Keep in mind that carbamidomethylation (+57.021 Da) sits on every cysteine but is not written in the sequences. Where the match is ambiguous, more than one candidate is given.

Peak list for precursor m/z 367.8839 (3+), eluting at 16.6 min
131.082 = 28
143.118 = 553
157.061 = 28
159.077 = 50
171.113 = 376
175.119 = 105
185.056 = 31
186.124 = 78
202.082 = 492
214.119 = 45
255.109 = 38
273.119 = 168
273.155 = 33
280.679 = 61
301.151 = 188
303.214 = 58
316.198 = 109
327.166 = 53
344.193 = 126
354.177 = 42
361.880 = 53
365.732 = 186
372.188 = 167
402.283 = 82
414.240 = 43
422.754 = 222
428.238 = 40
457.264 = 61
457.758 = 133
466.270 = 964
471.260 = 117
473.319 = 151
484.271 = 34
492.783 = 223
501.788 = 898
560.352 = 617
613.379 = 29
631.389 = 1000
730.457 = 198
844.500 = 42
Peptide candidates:
1. VASNVASAVKR: almost certain
Modifications: none
Chemical formula: C46H84N16O15
Precursor mass error: -0.3 ppm
Interpreted peaks: y1 (175.119), y2 (303.214), y3 (402.283), y4 (473.319), y5 (560.352), y5²⁺ (280.679), y6 (631.389), y6²⁺ (316.198), y7 (730.457), y7²⁺ (365.732), y8 (844.500), y8²⁺ (422.754), y9²⁺ (466.270), y10²⁺ (501.788), b2 (171.113), b4 (372.188), b5 (471.260), y6-H2O (613.379), y8-NH3²⁺ (414.240), y9-H2O²⁺ (457.264), y9-NH3²⁺ (457.758), y10-H2O²⁺ (492.783), b4-H2O (354.177), a2 (143.118), a4 (344.193), p-H2O³⁺ (361.880), internal-AS-CO (131.082), internal-AS (159.077), internal-NV-CO (186.124), internal-SN (202.082), internal-NV (214.119), internal-ASN-H2O (255.109), internal-ASN (273.119), internal-SNV (301.151)

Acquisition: The sample: run type: standard. MS/MS fragmentation: HCD. Source: synthetic peptides.